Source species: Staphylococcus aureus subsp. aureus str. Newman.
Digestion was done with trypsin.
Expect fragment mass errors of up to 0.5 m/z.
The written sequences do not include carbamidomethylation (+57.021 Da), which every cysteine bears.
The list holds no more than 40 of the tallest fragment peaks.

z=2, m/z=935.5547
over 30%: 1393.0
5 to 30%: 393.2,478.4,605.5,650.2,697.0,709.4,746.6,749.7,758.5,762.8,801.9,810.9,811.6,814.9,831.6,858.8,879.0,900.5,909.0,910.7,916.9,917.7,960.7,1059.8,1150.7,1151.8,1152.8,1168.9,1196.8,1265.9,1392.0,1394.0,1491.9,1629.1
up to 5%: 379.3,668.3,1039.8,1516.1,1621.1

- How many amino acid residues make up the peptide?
  Length: 16 residues.

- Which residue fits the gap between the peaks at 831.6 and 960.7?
  With a residue mass of 129.0, glutamate (E) matches the gap of 129.1.

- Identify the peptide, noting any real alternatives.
  1) LK(+8.01)EVPVHVELISYISK(+8.01) 99%

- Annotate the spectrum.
  b3 379.3
b4 478.4
y5 605.5
y12²⁺ 697.0
y13²⁺ 746.6
b13²⁺ 758.5
y14²⁺ 810.9
b7 811.6
y7 831.6
b15²⁺ 858.8
y15²⁺ 879.0
b8 910.7
y8 960.7
b9 1039.8
y9 1059.8
b10 1152.8
y10 1196.8
b11 1265.9
y12 1393.0
y12 isotope 1394.0
y13 1491.9
b13 1516.1
y14 1621.1
b14 1629.1